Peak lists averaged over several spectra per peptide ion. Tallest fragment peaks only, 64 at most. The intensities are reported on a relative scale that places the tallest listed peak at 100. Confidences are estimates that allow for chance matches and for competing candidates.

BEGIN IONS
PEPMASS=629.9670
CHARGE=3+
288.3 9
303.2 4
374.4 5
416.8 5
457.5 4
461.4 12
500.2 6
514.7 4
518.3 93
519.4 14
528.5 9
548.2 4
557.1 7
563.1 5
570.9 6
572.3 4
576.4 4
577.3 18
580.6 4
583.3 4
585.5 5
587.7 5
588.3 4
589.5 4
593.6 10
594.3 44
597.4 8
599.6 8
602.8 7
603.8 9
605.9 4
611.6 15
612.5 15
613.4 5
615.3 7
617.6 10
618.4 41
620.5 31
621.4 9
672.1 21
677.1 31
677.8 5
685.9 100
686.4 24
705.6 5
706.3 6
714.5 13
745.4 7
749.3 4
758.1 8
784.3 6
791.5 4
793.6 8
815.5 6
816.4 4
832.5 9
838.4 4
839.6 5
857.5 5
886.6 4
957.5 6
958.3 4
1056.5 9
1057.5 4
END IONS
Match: IDM(ox)HTDDIVSNIGSAQR 0.99
Modifications: oxidation on M3 | Elemental formula: C76H126N24O30S | Calculated monoisotopic mass: 1886.8792 Da | Backbone bonds with an ion: 8 of 16 | Source protein: Integral membrane protein sed5 (sed5, O13644) | Protein positions: 259-275 | Species: Schizosaccharomyces pombe | Order not shown by the fragments: I1-I8, N11-I12
Assignments: 303.2 [y2], 374.4 [y3], 461.4 [y4], 518.3 [y5], 745.4 [y7], 832.5 [y8], 416.8 [y8++], 957.5 [b8], 1056.5 [b9], 685.9 [b12++], 714.5 [b13++], 758.1 [b14++], 793.6 [b15++], 857.5 [b16++], 620.5 [b11-H2O++], 677.1 [b12-H2O++], 519.4 [y5 isotope], 1057.5 [b9 isotope]

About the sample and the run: Sample from Schizosaccharomyces pombe. Note that fragmentation was by CID. Fragment m/z values are accurate only to about 0.5.